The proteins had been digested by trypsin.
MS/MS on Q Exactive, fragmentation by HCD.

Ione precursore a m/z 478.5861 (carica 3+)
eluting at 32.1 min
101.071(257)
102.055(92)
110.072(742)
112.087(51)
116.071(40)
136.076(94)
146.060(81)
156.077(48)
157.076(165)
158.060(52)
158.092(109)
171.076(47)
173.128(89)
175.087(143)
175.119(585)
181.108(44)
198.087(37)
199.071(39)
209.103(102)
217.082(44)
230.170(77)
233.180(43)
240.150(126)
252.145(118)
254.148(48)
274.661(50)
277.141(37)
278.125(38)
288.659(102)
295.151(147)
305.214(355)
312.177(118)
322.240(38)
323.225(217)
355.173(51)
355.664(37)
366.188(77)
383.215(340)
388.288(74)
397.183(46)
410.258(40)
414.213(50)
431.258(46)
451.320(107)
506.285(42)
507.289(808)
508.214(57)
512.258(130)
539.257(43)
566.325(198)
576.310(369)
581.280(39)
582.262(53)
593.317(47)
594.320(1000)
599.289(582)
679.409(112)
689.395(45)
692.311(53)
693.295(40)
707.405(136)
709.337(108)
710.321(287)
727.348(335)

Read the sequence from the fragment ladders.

Precursor neutral mass is 1432.736 Da (m/z 478.5861, charge state 3+).

Take water plus a proton (19.018) as the start and read the y series from the C-terminus:
y1 175.119: +156.101 = R
y2 312.177: +137.058 = H
y3 383.215: +71.038 = A
y4 512.258: +129.043 = E
y5 599.289: +87.031 = S
y6 727.348: +128.059 = Q
Difference between MH+ and the last y ion: 706.40 = an unread stretch

Take a proton (1.007) as the start and read the b series from the N-terminus:
b ion 507.289: +506.282 = a mass that would fit A + M, or D + S, after taking off the terminal +304.21
b ion 594.320: +87.031 = S
b ion 707.405: +113.085 = L/I

Sequence with mass gaps: [506.282 Da]SLQSEAHR. Mass does not tell L from I, so L stands for either.

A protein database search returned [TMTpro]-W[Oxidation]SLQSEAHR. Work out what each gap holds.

[TMTpro]-W[Oxidation] accounts for the 506.282 gap (calc. 506.281).
Total: 1432.738 Da calculated, 1432.736 Da from the precursor.

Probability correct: 0.90
Marked peaks:
  101.071 imm(Q)
  102.055 imm(E)
  110.072 imm(H)
  112.087 imm(R-NH3)
  158.092 y1-NH3
  175.119 y1
  181.108 int AH-CO
  199.071 int SE-H2O
  209.103 int AH
  217.082 int SE
  295.151 y2-NH3
  305.214 intact tag
  312.177 y2
  355.173 y6-H2O^2
  355.664 y6-NH3^2
  366.188 y3-NH3
  383.215 y3
  507.289 b1
  512.258 y4
  566.325 a2
  576.310 b2-H2O
  581.280 y5-H2O
  582.262 y5-NH3
  594.320 b2
  599.289 y5
  679.409 a3
  689.395 b3-H2O
  707.405 b3
  709.337 y6-H2O
  710.321 y6-NH3
  727.348 y6